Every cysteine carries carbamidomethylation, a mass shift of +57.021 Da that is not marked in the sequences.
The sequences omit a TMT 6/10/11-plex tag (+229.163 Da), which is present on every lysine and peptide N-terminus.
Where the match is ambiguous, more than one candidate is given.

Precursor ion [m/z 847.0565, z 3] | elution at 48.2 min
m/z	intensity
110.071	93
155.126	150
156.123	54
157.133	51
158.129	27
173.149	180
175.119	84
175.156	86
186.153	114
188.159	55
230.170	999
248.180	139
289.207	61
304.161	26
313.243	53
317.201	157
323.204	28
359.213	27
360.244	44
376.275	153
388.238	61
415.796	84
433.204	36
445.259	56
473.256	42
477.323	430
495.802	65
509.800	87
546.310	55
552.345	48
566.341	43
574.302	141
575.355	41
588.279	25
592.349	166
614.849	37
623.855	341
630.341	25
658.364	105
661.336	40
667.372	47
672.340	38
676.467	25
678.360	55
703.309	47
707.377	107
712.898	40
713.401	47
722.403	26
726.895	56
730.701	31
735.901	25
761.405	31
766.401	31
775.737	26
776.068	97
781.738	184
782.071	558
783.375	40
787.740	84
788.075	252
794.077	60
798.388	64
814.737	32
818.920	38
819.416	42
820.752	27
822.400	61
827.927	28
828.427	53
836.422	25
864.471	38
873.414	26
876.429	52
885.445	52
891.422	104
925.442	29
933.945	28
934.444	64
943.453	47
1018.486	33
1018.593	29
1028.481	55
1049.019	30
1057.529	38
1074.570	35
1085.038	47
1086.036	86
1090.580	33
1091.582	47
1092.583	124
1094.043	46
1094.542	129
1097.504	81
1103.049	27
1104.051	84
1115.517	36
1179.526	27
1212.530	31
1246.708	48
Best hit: SAGESKLDS[Phospho]HS[Phospho]DDDTK
Confidence in the match: almost certain, 99%
PTMs: phosphorylation on S9 and phosphorylation on S11
From protein: Centrosome-associated protein 350 (CEP350, Q5VT06)
Residues: 1797-1812
Organism: Homo sapiens
Order not fixed by the main ion series: S9-S11
Fragment annotation: 110.071 imm H, 230.170 intact tag, 289.207 a1, 317.201 b1, 360.244 a2, 376.275 y1, 388.238 b2, 445.259 b3, 477.323 y2, 509.800 b6²⁺, 546.310 a4, 566.341 b7²⁺, 574.302 b4, 592.349 y3, 614.849 b8-H2O²⁺, 623.855 b8²⁺, 658.364 b9-H3PO4²⁺, 661.336 b5, 707.377 y4, 726.895 b10-H3PO4²⁺, 822.400 y5, 891.422 y6-H3PO4, 934.444 y12-H3PO4²⁺, 1018.593 b6, 1028.481 y7-H3PO4, 1246.708 b8

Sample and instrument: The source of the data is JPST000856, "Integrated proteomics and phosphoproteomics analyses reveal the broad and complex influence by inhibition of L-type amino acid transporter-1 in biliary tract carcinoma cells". Sample: Homo sapiens. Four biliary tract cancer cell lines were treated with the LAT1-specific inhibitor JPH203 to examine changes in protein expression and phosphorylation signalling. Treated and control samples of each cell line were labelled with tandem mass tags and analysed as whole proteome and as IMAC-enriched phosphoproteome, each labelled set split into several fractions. Peptides were generated by digestion with trypsin. Source instrument: Q Exactive.